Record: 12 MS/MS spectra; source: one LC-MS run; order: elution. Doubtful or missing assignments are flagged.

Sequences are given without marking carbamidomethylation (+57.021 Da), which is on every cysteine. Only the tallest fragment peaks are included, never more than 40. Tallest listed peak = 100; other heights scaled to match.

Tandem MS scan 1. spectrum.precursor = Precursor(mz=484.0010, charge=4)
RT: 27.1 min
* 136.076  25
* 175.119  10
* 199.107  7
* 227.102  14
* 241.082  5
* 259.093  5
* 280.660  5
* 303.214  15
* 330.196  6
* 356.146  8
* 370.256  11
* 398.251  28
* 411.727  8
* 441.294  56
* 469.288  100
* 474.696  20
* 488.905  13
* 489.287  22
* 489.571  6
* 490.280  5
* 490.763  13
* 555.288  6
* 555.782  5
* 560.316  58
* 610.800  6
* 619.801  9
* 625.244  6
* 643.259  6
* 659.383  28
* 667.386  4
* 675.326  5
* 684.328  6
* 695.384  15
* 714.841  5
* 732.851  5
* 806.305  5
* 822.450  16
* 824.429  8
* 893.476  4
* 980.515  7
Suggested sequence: RLGAAPEEESAYVAGEKR
Probability: 99%
Not ruled out: none
Calculated monoisotopic mass: 1931.9701 Da; Mass error: +2.5 ppm; Intensity explained: 87%
Assigned peaks: 175.119 = y1 | 303.214 = y2 | 560.316 = y5 | 280.660 = y5++ | 659.383 = y6 | 330.196 = y6++ | 822.450 = y7 | 411.727 = y7++ | 893.476 = y8 | 980.515 = y9 | 490.763 = y9++ | 555.288 = y10++ | 619.801 = y11++ | 684.328 = y12++ | 732.851 = y13++ | 488.905 = y13+++ | 398.251 = b4 | 469.288 = b5 | 695.384 = b7 | 824.429 = b8 | 610.800 = y11-H2O++ | 675.326 = y12-H2O++ | 370.256 = a4 | 441.294 = a5 | 667.386 = a7 | 199.107 = int. PE-CO | 227.102 = int. PE | 241.082 = int. EE-H2O | 259.093 = int. EE | 356.146 = int. PEE | 643.259 = int. PEEESA | 136.076 = Y immonium

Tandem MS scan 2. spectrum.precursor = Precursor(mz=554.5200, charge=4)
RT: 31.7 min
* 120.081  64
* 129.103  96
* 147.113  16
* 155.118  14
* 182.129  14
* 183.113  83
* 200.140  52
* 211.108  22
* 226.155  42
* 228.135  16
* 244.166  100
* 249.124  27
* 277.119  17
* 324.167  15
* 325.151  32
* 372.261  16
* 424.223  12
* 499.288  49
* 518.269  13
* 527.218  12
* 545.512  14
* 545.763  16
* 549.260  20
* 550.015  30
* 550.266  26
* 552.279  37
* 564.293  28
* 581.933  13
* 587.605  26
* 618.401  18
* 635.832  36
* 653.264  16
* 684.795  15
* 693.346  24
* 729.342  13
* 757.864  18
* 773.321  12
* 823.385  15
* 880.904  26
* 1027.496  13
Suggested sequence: QVNLDMEDHRDEDFVKPK
Probability: 99%
Not ruled out: none
Calculated monoisotopic mass: 2214.0375 Da; Mass error: +6.0 ppm; Intensity explained: 67%
Assigned peaks: 147.113 = y1 | 244.166 = y2 | 372.261 = y3 | 618.401 = y5 | 635.832 = y10++ | 424.223 = y10+++ | 693.346 = y11++ | 757.864 = y12++ | 823.385 = y13++ | 549.260 = y13+++ | 880.904 = y14++ | 587.605 = y14+++ | 228.135 = b2 | 129.103 = y1-H2O | 226.155 = y2-H2O | 211.108 = b2-NH3 | 324.167 = b3-H2O | 325.151 = b3-NH3 | 552.279 = b5-H2O | 200.140 = a2 | 550.015 = p-H2O++++ | 550.266 = p-NH3++++ | 120.081 = F immonium

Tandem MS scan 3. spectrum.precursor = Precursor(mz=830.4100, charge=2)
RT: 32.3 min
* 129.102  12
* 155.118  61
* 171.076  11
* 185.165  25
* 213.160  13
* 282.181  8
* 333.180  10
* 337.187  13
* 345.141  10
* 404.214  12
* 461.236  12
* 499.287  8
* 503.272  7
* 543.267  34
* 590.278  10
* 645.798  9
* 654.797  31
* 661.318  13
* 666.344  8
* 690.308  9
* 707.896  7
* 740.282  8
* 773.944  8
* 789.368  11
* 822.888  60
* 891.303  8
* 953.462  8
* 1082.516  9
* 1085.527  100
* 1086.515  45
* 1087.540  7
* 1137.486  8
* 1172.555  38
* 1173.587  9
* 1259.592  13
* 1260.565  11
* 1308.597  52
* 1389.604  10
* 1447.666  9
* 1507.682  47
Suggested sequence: VLSTSSPAQQAENEAK
Probability: 90%
Not ruled out: none
Calculated monoisotopic mass: 1658.8111 Da; Mass error: -3.4 ppm; Intensity explained: 38%
Assigned peaks: 461.236 = y4 | 590.278 = y5 | 661.318 = y6 | 789.368 = y7 | 1085.527 = y10 | 543.267 = y10++ | 1172.555 = y11 | 1259.592 = y12 | 1447.666 = y14 | 213.160 = b2 | 129.102 = y1-H2O | 282.181 = b3-H2O | 185.165 = a2

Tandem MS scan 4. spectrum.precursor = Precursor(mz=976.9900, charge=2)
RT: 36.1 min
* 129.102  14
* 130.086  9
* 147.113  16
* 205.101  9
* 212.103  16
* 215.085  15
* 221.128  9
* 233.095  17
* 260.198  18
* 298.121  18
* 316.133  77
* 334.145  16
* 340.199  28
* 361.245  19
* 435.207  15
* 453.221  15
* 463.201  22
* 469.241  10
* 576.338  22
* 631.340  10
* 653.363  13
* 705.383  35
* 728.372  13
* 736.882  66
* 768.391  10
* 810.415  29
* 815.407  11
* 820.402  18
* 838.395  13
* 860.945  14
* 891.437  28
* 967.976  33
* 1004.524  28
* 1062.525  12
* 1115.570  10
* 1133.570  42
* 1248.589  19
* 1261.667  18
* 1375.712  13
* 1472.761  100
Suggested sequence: MTTFPNKELADESQTLK
Probability: 99%
Not ruled out: none
Calculated monoisotopic mass: 1951.9561 Da; Mass error: +4.8 ppm; Intensity explained: 91%
Assigned peaks: 147.113 = y1 | 260.198 = y2 | 361.245 = y3 | 576.338 = y5 | 705.383 = y6 | 891.437 = y8 | 1004.524 = y9 | 1261.667 = y11 | 631.340 = y11++ | 1375.712 = y12 | 1472.761 = y13 | 736.882 = y13++ | 810.415 = y14++ | 860.945 = y15++ | 233.095 = b2 | 334.145 = b3 | 820.402 = b7 | 1062.525 = b9 | 1133.570 = b10 | 1248.589 = b11 | 129.102 = y1-H2O | 130.086 = y1-NH3 | 728.372 = y13-NH3++ | 215.085 = b2-H2O | 316.133 = b3-H2O | 463.201 = b4-H2O | 1115.570 = b10-H2O | 838.395 = b15-H2O++ | 205.101 = a2 | 967.976 = p-H2O++ | 212.103 = int. PN | 340.199 = int. PNK | 469.241 = int. PNKE | 653.363 = int. PNKELA

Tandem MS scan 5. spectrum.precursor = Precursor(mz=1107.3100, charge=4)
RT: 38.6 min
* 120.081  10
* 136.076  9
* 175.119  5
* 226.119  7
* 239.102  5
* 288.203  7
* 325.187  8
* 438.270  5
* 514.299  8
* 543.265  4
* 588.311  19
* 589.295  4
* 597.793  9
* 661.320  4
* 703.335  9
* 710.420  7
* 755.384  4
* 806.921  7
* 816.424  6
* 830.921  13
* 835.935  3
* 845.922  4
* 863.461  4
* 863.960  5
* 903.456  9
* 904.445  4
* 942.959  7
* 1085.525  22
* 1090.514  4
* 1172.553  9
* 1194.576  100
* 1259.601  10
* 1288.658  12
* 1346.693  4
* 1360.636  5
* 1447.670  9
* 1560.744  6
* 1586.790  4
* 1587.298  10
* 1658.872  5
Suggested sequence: PEEESAYVAGEKRQ[+0.9840]HSSQDVHVVLKLWKSGFSLDNGELR
Probability: 25%
Not ruled out: PEEESAYVAGEKRQHSSQ[+0.9840]DVHVVLKLWKSGFSLDNGELR (25%); PEEESAYVAGEKRQHSSQDVHVVLKLWKSGFSLDNGELR with an M+1 precursor (10%); none of these (40%)
Assigned peaks (top candidate): 175.119 = y1 | 288.203 = y2 | 588.311 = y5 | 703.335 = y6 | 816.424 = y7 | 903.456 = y8 | 1194.576 = y11 | 597.793 = y11++ | 1090.514 = y10-NH3 | 120.081 = F immonium | 136.076 = Y immonium

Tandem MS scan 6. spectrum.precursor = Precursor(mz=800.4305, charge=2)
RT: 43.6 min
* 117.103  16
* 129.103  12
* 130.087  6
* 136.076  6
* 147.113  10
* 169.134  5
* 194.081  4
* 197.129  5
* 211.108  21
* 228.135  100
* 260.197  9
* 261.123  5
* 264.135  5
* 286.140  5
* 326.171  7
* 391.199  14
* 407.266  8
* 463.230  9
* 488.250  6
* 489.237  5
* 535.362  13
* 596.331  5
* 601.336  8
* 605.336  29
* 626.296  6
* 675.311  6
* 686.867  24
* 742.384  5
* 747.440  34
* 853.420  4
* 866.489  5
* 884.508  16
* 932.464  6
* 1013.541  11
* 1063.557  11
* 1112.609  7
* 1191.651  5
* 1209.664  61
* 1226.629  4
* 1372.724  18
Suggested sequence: VQYPVEHPDKFLK
Probability: 99%
Not ruled out: none
Calculated monoisotopic mass: 1598.8457 Da; Mass error: +0.5 ppm; Intensity explained: 90%
Assigned peaks: 147.113 = y1 | 260.197 = y2 | 407.266 = y3 | 535.362 = y4 | 747.440 = y6 | 884.508 = y7 | 1013.541 = y8 | 1112.609 = y9 | 1209.664 = y10 | 605.336 = y10++ | 1372.724 = y11 | 686.867 = y11++ | 228.135 = b2 | 391.199 = b3 | 488.250 = b4 | 853.420 = b7 | 129.103 = y1-H2O | 130.087 = y1-NH3 | 866.489 = y7-H2O | 1191.651 = y10-H2O | 596.331 = y10-H2O++ | 742.384 = y12-NH3++ | 211.108 = b2-NH3 | 932.464 = b8-H2O | 169.134 = int. PV-CO | 197.129 = int. PV | 261.123 = int. YP | 326.171 = int. PVE | 463.230 = int. PVEH | 489.237 = int. YPVE | 601.336 = int. PDKFL | 675.311 = int. PVEHPD | 136.076 = Y immonium

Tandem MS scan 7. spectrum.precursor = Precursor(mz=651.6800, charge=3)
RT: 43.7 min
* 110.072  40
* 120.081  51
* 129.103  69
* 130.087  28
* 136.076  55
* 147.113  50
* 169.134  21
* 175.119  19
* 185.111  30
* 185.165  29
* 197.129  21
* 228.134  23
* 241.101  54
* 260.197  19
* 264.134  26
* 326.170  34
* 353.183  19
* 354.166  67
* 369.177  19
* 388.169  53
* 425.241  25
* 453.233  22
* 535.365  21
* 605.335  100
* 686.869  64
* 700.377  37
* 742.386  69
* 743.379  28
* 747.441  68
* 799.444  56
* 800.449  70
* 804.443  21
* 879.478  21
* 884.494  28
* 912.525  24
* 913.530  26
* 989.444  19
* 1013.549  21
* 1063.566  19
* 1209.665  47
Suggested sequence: [-17.0265]-QELVQYPVEHPDKFLK
Probability: 99%
Not ruled out: none
Calculated monoisotopic mass: 1952.0044 Da; Mass error: +7.1 ppm; Intensity explained: 62%
Assigned peaks: 147.113 = y1 | 260.197 = y2 | 535.365 = y4 | 747.441 = y6 | 884.494 = y7 | 1013.549 = y8 | 1209.665 = y10 | 605.335 = y10++ | 686.869 = y11++ | 354.166 = b3 | 453.233 = b4 | 129.103 = y1-H2O | 130.087 = y1-NH3 | 742.386 = y12-NH3++ | 326.170 = a3 | 425.241 = a4 | 169.134 = int. PV-CO | 197.129 = int. PV | 228.134 = int. VQ | 110.072 = H immonium | 120.081 = F immonium | 136.076 = Y immonium

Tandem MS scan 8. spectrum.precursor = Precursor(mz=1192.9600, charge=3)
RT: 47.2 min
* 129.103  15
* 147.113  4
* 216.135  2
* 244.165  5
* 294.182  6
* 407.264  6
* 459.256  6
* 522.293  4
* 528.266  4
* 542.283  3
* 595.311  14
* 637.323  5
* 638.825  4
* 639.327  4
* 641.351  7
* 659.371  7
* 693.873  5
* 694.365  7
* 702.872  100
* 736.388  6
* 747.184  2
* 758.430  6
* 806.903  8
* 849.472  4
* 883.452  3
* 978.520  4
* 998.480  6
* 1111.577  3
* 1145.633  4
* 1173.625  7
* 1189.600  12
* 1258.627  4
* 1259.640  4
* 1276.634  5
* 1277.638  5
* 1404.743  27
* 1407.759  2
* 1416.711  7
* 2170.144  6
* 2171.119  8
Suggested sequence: RFYAGGSERSGQ[+0.9840]QIVGPPRKKSPNELVDDLFK
Probability: 40%
Not ruled out: RFYAGGSERSGQQ[+0.9840]IVGPPRKKSPNELVDDLFK (40%); RFYAGGSERSGQQIVGPPRKKSPNELVDDLFK with an M+1 precursor (10%)
Assigned peaks (top candidate): 147.113 = y1 | 294.182 = y2 | 407.264 = y3 | 522.293 = y4 | 637.323 = y5 | 736.388 = y6 | 849.472 = y7 | 978.520 = y8 | 1189.600 = y10 | 1276.634 = y11 | 638.825 = y11++ | 1404.743 = y12 | 702.872 = y12++ | 129.103 = y1-H2O | 1258.627 = y11-H2O | 693.873 = y12-H2O++ | 694.365 = y12-NH3++ | 216.135 = int. KS | 639.327 = y11++ 13C | 1259.640 = y11-H2O 13C | 1277.638 = y11 13C

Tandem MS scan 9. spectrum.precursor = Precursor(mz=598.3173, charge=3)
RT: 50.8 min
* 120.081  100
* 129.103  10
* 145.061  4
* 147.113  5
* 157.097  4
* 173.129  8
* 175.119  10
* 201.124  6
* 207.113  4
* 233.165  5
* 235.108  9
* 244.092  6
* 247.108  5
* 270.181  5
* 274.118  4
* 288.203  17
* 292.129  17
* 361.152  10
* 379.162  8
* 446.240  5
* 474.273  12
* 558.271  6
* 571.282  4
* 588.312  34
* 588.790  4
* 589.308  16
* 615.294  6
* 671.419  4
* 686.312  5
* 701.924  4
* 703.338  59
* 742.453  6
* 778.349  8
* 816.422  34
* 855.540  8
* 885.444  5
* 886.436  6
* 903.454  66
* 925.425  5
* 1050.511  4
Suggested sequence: [+43.0058]-KLWKSGFSLDNGELR
Probability: 98%
Not ruled out: none
Calculated monoisotopic mass: 1791.9268 Da; Mass error: +1.8 ppm; Intensity explained: 74%
Assigned peaks: 175.119 = y1 | 288.203 = y2 | 588.312 = y5 | 703.338 = y6 | 816.422 = y7 | 903.454 = y8 | 571.282 = y5-NH3 | 686.312 = y6-NH3 | 885.444 = y8-H2O | 588.790 = y11-H2O++ | 145.061 = int. SG | 173.129 = int. SL-CO | 201.124 = int. SL | 207.113 = int. FS-CO | 235.108 = int. FS | 274.118 = int. SGF-H2O | 292.129 = int. SGF | 379.162 = int. SGFS | 120.081 = F immonium

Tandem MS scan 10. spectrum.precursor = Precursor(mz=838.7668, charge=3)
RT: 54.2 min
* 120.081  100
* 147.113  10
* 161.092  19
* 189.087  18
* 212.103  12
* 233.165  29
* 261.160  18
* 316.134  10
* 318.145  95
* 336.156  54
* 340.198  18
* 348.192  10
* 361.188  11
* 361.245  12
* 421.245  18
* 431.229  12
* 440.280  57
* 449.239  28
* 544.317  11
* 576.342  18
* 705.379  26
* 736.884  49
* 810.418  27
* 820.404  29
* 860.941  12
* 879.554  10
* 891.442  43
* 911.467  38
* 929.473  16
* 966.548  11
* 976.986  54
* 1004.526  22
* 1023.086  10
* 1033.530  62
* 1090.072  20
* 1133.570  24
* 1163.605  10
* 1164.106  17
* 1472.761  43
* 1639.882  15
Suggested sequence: TSFILMTTFPNKELADESQTLK
Probability: 99%
Not ruled out: none
Calculated monoisotopic mass: 2513.2723 Da; Mass error: +2.5 ppm; Intensity explained: 86%
Assigned peaks: 147.113 = y1 | 361.245 = y3 | 705.379 = y6 | 820.404 = y7 | 891.442 = y8 | 1004.526 = y9 | 1133.570 = y10 | 1472.761 = y13 | 736.884 = y13++ | 810.418 = y14++ | 860.941 = y15++ | 911.467 = y16++ | 976.986 = y17++ | 1033.530 = y18++ | 1090.072 = y19++ | 1163.605 = y20++ | 189.087 = b2 | 336.156 = b3 | 449.239 = b4 | 318.145 = b3-H2O | 431.229 = b4-H2O | 544.317 = b5-H2O | 161.092 = a2 | 421.245 = a4 | 212.103 = int. PN | 233.165 = int. FI-CO | 261.160 = int. FI | 340.198 = int. PNK | 348.192 = int. SFI | 120.081 = F immonium | 1164.106 = y20++ 13C

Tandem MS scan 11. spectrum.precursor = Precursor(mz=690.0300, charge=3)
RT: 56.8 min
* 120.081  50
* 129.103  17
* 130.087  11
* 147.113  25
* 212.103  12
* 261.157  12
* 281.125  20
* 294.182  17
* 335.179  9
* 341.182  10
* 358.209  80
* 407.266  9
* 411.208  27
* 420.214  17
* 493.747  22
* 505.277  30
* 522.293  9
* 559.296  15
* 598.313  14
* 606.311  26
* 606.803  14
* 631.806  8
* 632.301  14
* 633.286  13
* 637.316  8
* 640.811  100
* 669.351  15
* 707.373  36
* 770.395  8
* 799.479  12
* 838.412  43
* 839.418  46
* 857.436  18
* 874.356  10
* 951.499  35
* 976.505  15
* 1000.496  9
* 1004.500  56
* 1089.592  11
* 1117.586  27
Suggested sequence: ARPAMAATSFILMTTFPNK
Probability: 99%
Not ruled out: none
Calculated monoisotopic mass: 2067.0645 Da; Mass error: +1.8 ppm; Intensity explained: 68%
Assigned peaks: 147.113 = y1 | 261.157 = y2 | 358.209 = y3 | 505.277 = y4 | 707.373 = y6 | 838.412 = y7 | 951.499 = y8 | 598.313 = b6 | 669.351 = b7 | 335.179 = b7++ | 770.395 = b8 | 857.436 = b9 | 1004.500 = b10 | 1117.586 = b11 | 559.296 = b11++ | 129.103 = y1-H2O | 130.087 = y1-NH3 | 341.182 = y3-NH3 | 839.418 = b9-H2O | 420.214 = b9-H2O++ | 493.747 = b10-H2O++ | 976.505 = a10 | 1089.592 = a11 | 212.103 = int. PN | 120.081 = F immonium

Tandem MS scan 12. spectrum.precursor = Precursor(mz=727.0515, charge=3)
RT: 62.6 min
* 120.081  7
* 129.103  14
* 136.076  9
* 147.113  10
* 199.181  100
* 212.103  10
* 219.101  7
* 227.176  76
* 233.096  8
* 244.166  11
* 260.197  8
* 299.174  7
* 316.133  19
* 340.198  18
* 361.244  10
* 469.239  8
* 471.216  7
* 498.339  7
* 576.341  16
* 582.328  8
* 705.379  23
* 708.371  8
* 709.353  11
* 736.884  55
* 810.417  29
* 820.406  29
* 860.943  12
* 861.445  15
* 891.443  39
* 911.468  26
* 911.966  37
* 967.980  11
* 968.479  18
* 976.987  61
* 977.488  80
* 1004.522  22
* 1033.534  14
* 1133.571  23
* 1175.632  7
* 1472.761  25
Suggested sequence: ILMTTFPNKELADESQTLK
Probability: 99%
Not ruled out: none
Calculated monoisotopic mass: 2178.1242 Da; Mass error: +3.9 ppm; Intensity explained: 90%
Assigned peaks: 147.113 = y1 | 260.197 = y2 | 361.244 = y3 | 576.341 = y5 | 705.379 = y6 | 820.406 = y7 | 891.443 = y8 | 1004.522 = y9 | 1133.571 = y10 | 1472.761 = y13 | 736.884 = y13++ | 810.417 = y14++ | 860.943 = y15++ | 911.468 = y16++ | 976.987 = y17++ | 1033.534 = y18++ | 227.176 = b2 | 129.103 = y1-H2O | 967.980 = y17-H2O++ | 968.479 = y17-NH3++ | 199.181 = a2 | 212.103 = int. PN | 233.096 = int. MT | 340.198 = int. PNK | 469.239 = int. PNKE | 582.328 = int. PNKEL | 120.081 = F immonium | 861.445 = y15++ 13C | 911.966 = y16++ 13C | 977.488 = y17++ 13C

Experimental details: Taxon: Homo sapiens. The fragmentation method was HCD.